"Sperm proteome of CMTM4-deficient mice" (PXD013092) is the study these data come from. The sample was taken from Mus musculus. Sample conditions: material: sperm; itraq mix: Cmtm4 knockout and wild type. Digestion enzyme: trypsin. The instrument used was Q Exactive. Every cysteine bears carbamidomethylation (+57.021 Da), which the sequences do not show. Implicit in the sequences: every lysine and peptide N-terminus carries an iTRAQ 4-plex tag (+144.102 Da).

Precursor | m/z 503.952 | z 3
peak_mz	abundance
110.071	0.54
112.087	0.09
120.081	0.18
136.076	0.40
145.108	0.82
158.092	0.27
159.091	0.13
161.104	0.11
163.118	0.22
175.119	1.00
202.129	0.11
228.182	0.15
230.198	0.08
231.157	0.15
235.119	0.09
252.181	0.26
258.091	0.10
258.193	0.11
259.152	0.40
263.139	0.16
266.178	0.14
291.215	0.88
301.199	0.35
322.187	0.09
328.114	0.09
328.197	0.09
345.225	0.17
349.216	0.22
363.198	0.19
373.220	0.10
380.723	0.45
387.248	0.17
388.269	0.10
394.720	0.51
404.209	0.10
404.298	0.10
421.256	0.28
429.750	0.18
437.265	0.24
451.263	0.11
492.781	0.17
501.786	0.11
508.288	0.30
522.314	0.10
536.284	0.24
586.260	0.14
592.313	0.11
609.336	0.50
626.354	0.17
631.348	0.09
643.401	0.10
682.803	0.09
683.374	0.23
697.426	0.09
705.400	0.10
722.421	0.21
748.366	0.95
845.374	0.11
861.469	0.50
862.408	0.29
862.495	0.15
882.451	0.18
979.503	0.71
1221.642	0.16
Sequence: NKPCITYGLR [99%]
PTMs: only the fixed ones
Molecular formula: C61[13C]6H112N18[15N]2O17S
Monoisotopic mass: 1508.8377 Da
Intensity explained: 43%
Bonds covered: 8 of 9
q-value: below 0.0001
Protein: Cytosolic non-specific dipeptidase (Cndp2, Q9D1A2)
Organism: Mus musculus
Precursor neutral mass: 1508.834 Da
Order taken from the database: G8-L9
Fragment annotation:
175.119  y1
345.225  y3
508.288  y4
609.336  y5
722.421  y6
882.451  y7
979.503  y8
626.354  y9^2
259.152  b1
266.178  b2^2
394.720  b4^2
451.263  b5^2
501.786  b6^2
158.092  y1-17
328.197  y3-17
592.313  y5-17
705.400  y6-17
492.781  b6-18^2
231.157  a1
112.087  immonium R-17
136.076  immonium Y
145.108  cleaved tag